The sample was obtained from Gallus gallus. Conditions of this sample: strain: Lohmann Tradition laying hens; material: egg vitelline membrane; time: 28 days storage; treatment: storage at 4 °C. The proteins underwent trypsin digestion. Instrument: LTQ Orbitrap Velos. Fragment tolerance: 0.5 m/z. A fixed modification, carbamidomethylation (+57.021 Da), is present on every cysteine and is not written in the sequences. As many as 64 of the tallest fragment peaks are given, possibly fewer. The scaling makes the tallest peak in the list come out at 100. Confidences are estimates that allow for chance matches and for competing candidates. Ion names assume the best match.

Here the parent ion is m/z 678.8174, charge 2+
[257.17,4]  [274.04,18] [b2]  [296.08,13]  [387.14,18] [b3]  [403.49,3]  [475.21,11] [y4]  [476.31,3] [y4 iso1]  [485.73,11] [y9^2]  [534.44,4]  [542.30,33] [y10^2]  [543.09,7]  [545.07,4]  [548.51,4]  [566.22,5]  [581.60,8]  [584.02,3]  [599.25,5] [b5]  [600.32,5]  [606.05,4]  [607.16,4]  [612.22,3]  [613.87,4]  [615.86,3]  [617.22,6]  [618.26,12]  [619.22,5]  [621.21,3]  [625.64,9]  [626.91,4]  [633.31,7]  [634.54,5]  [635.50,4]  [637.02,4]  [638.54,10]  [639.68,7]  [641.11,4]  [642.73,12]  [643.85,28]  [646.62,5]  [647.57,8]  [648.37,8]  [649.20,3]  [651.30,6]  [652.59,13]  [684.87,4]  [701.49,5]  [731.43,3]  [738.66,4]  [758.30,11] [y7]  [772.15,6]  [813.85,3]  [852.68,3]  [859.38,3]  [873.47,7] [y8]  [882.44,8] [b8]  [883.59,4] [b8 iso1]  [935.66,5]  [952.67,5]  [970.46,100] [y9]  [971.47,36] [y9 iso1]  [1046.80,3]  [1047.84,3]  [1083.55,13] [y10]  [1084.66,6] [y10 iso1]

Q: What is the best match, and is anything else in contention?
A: LCLPDGPEPCAK (confidence 99%)